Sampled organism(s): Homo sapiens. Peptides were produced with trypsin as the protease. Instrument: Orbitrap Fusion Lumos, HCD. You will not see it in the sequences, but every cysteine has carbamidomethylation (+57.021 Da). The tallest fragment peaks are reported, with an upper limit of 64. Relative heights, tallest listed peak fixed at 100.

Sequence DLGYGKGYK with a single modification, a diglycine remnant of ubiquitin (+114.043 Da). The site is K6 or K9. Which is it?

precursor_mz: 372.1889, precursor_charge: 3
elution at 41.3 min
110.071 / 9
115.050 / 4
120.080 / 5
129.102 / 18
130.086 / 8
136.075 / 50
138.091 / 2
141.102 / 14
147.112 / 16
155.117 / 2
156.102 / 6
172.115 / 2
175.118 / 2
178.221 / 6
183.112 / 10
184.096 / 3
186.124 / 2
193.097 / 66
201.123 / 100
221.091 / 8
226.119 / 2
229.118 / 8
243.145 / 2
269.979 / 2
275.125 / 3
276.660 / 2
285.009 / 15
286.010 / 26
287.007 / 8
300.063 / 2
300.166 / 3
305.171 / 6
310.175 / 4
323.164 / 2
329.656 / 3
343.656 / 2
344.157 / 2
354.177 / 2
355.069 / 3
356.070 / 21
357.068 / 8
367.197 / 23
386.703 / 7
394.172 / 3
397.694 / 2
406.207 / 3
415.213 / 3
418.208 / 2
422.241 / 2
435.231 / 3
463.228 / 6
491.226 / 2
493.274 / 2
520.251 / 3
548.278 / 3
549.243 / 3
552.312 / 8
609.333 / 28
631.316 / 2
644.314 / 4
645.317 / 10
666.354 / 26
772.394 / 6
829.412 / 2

The site of modification is K6; the peptide is DLGYGK[+114.0429]GYK. Agreement with y1 at 147.112, y2 at 310.175 and y3 at 367.197 is found for K6 but not for K9.

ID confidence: very strong
Annotation: 129.102 y1-H2O, 130.086 y1-NH3, 136.075 imm Y, 147.112 y1, 193.097 internal-GY-CO, 201.123 a2, 221.091 internal-GY, 229.118 b2, 300.166 internal-GK[+114.0429], 305.171 y4 2+, 310.175 y2, 367.197 y3, 415.213 y6 2+, 463.228 internal-YGK[+114.0429], 520.251 internal-GYGK[+114.0429], 609.333 y4, 666.354 y5, 829.412 y6